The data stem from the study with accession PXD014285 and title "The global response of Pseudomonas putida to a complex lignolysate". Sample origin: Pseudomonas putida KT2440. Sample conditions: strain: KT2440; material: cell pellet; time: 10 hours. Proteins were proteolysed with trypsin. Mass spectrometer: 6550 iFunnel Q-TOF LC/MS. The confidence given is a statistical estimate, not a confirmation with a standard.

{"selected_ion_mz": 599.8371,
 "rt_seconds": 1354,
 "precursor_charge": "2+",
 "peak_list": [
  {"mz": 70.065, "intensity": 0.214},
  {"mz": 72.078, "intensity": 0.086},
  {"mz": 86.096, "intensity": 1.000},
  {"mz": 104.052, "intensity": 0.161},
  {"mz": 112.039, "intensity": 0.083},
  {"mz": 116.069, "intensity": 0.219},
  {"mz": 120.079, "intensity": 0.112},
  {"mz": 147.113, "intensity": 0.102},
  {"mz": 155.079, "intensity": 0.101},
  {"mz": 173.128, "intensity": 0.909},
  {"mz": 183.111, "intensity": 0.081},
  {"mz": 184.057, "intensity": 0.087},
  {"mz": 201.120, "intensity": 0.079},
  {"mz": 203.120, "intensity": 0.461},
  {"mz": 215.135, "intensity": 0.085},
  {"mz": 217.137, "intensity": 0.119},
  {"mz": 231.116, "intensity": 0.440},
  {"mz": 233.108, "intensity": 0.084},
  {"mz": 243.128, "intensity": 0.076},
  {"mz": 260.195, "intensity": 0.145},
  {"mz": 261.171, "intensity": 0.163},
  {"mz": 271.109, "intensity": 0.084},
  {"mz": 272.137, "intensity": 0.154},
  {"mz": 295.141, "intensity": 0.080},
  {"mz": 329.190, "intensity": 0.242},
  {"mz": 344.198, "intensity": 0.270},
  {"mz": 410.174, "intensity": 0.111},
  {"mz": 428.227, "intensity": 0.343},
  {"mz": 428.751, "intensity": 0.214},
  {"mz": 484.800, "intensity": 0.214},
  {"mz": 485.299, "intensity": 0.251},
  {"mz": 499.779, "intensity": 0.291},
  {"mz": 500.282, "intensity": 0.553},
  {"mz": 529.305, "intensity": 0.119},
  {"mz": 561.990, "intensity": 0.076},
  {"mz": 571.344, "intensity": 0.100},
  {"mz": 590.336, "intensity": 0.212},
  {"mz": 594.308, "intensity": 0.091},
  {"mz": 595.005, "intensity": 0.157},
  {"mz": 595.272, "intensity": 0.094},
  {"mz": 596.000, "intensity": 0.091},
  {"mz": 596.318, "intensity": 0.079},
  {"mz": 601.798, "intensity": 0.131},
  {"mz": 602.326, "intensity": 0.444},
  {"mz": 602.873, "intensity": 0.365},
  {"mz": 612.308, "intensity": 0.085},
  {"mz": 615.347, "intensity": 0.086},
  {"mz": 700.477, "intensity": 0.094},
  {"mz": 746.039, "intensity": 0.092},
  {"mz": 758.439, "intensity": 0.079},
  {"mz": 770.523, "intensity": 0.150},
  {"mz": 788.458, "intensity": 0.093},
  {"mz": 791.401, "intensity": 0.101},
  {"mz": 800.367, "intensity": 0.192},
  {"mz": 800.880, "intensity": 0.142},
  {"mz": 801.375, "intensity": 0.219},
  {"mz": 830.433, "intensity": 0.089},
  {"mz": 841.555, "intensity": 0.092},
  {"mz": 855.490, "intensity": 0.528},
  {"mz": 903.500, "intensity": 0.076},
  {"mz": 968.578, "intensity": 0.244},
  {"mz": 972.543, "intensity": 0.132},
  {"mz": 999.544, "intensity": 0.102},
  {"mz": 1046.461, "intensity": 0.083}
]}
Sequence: MVLPGNVVIEK, probability 90%
Modifications: none
Monoisotopic mass: 1197.6791 Da
Cleavages seen: 5 of 10
Species: Pseudomonas putida
Measured neutral mass: 1197.660 Da
Residues whose order the peaks leave open: M1-V2, G5-N6, V7-E10
Labelled peaks:
70.065 Imm-P
72.078 Imm-V
86.096 Imm-L/I
104.052 Imm-M
147.113 y1
203.120 a2
231.116 b2
344.198 b3
594.308 b6-H2O
612.308 b6
758.439 y7
855.490 y8
968.578 y9